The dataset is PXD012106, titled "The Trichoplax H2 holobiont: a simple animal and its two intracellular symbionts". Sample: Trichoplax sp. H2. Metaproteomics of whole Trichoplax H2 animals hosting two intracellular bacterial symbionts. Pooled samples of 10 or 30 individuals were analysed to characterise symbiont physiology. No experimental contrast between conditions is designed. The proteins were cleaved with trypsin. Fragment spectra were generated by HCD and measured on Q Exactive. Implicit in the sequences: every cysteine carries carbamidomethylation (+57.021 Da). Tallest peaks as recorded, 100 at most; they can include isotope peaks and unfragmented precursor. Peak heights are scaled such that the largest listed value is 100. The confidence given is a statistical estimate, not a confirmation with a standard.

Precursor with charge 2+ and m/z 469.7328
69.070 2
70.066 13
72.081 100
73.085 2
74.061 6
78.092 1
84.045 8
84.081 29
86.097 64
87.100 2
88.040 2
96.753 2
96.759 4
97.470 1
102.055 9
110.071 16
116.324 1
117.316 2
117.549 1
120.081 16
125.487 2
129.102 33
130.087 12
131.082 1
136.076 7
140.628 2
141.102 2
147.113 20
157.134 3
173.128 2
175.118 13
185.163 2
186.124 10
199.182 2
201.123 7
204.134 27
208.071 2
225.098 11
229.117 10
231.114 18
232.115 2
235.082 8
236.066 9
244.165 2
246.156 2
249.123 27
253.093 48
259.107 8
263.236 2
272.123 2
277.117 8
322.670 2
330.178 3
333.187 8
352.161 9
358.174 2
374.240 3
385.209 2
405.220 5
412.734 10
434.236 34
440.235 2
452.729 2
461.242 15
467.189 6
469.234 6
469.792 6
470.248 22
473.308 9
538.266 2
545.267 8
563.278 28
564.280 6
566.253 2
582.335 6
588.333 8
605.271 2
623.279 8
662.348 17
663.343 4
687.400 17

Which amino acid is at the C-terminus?
R, arginine.

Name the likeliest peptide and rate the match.
EFVETSAR
Match confidence: 0.99
Other candidates: none in contention

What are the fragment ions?
175.118 y1, 246.156 y2, 333.187 y3, 434.236 y4, 563.278 y5, 662.348 y6, 277.117 b2, 545.267 y5-H2O, 322.670 y6-H2O++, 259.107 b2-H2O, 358.174 b3-H2O, 102.055 a1, 249.123 a2, 72.081 immonium V, 74.061 immonium T, 84.045 immonium E-H2O, 120.081 immonium F, 73.085 immonium V M+1, 564.280 y5 M+1
Probable second peptide in the scan: DHVDVGIGK/2 at m/z 470.25, with 147.113 y1, 204.134 y2, 253.093 b2, 352.161 b3, 374.240 y4, 467.189 b4, 473.308 y5, 566.253 b5, 588.333 y6, 623.279 b6, 687.400 y7